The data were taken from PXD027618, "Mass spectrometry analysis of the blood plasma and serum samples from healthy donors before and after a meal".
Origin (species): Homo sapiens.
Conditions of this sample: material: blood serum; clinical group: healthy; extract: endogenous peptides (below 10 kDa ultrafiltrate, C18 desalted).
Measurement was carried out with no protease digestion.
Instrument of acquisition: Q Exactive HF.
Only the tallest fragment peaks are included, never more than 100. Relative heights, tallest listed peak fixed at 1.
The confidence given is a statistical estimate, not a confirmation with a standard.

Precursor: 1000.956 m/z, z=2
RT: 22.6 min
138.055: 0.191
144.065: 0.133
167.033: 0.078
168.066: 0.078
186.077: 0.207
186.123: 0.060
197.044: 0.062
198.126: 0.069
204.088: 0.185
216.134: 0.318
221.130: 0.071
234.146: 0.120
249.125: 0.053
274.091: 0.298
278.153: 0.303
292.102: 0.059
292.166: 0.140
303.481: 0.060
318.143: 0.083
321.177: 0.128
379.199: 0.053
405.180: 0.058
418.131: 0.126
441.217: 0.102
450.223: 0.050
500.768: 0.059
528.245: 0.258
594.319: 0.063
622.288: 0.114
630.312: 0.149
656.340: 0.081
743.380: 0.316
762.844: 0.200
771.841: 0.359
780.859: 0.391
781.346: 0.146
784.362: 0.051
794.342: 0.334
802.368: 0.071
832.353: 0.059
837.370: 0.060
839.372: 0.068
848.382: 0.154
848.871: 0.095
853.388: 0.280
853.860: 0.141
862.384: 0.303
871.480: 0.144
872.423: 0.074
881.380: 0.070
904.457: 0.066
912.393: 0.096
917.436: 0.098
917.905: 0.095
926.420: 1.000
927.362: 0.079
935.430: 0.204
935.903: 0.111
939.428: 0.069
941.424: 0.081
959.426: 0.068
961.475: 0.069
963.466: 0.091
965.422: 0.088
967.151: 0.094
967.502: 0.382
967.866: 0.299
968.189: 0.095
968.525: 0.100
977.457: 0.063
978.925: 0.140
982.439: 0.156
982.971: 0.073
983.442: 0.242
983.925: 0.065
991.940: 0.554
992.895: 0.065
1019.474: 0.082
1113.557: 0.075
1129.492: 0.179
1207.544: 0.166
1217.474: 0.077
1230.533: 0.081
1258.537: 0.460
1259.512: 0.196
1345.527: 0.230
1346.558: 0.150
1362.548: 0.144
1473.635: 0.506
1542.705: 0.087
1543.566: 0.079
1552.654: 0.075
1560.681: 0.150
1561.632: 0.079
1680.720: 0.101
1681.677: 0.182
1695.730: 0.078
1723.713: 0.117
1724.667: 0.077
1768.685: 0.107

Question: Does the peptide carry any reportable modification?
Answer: Nope.

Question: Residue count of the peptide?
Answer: 17 residues long.

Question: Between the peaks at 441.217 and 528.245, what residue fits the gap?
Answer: With a residue mass of 87.032, serine (S) matches the gap of 87.028.

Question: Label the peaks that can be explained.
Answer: {"y2+": 278.153, "y3+": 441.217, "y4+": 528.245, "y5+": 656.340, "y6+": 743.380, "y7+": 872.423, "y8+": 1019.474, "y10+": 1207.544, "b5+": 622.288, "b7+": 794.342, "b8+": 881.380, "b9+": 982.439, "b10+": 1129.492, "b11+": 1258.537, "b13+": 1473.635, "b14+": 1560.681, "b14++": 780.859, "b15++": 862.384, "b16++": 926.420, "y16-H2O++": 941.424, "b14-H2O+": 1542.705, "b14-H2O++": 771.841, "b15-H2O++": 853.388, "b15-NH3++": 853.860, "b16-H2O++": 917.436, "b16-NH3++": 917.905, "a11+": 1230.533, "p-H2O++": 991.940, "internal SK-H2O": 198.126, "internal SK": 216.134, "internal TF-CO": 221.130, "internal TF": 249.125, "internal YK": 292.166, "internal KSY": 379.199}

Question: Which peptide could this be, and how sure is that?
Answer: TSYNRGDSTFESKSYKM
Reliability: confident, 99%

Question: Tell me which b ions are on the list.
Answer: b5, b7, b8, b9, b10, b11, b13, b14, b15 and b16.